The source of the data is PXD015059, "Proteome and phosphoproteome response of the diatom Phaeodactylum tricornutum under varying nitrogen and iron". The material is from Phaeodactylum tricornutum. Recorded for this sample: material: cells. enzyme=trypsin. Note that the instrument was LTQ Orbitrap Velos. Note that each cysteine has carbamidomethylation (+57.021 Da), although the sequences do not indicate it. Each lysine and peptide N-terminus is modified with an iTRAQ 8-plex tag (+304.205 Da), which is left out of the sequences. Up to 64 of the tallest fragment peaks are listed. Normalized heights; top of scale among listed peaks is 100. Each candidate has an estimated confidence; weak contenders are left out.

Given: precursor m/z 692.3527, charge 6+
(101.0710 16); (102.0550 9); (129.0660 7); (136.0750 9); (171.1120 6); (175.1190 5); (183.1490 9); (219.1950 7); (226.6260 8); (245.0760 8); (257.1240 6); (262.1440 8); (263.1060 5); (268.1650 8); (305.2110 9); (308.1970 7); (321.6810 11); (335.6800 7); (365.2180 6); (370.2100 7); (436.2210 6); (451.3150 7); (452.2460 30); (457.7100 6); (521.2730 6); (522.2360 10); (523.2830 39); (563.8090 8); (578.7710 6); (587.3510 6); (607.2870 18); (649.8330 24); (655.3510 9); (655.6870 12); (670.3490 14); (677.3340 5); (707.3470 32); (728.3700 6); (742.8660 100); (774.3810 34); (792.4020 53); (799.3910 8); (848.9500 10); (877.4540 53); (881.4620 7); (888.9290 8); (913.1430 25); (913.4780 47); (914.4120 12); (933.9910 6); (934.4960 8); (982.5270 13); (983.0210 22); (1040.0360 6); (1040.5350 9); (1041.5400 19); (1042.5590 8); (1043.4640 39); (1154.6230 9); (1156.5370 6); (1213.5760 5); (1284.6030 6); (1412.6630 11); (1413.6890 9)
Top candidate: M(ox)AFEDELGAQPPLGFFDPLGLVADGDQEKFDR - 99%
Monoisotopic mass: 4148.0662 Da | Intensity explained: 76% | Bond coverage: 21 of 31 | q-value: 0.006 | Observed mass: 4148.073 Da | Order not shown by the fragments: P11-F16, G25-D26, Q27-D31
Peak annotations:
(101.0710 16) imm Q; (102.0550 9) imm E; (129.0660 7) int GA; (136.0750 9) unknown; (171.1120 6) int LG; (175.1190 5) y1; (183.1490 9) unknown; (219.1950 7) unknown; (226.6260 8) unknown; (245.0760 8) int ED; (257.1240 6) int GAQ; (262.1440 8) unknown; (263.1060 5) unknown; (268.1650 8) int PLG; (305.2110 9) cleaved tag; (308.1970 7) int PPL; (321.6810 11) unknown; (335.6800 7) unknown; (365.2180 6) int PPLG; (370.2100 7) int LGAQ; (436.2210 6) unknown; (451.3150 7) unknown; (452.2460 30) b1; (457.7100 6) unknown; (521.2730 6) unknown; (522.2360 10) unknown; (523.2830 39) b2; (563.8090 8) y6²⁺; (578.7710 6) unknown; (587.3510 6) unknown; (607.2870 18) unknown; (649.8330 24) y8²⁺; (655.3510 9) y15³⁺; (655.6870 12) y15³⁺ M+1; (670.3490 14) b3; (677.3340 5) unknown; (707.3470 32) y9²⁺; (728.3700 6) unknown; (742.8660 100) y10²⁺; (774.3810 34) unknown; (792.4020 53) y11²⁺; (799.3910 8) b4; (848.9500 10) y12²⁺; (877.4540 53) y13²⁺; (881.4620 7) unknown; (888.9290 8) unknown; (913.1430 25) y22³⁺; (913.4780 47) y22³⁺ M+1; (914.4120 12) b5; (933.9910 6) y14²⁺; (934.4960 8) y14²⁺ M+1; (982.5270 13) y15²⁺; (983.0210 22) y15²⁺ M+1; (1040.0360 6) y16²⁺; (1040.5350 9) y16²⁺ M+1; (1041.5400 19) unknown; (1042.5590 8) unknown; (1043.4640 39) b6; (1154.6230 9) unknown; (1156.5370 6) b7; (1213.5760 5) b8; (1284.6030 6) b9; (1412.6630 11) b10; (1413.6890 9) y9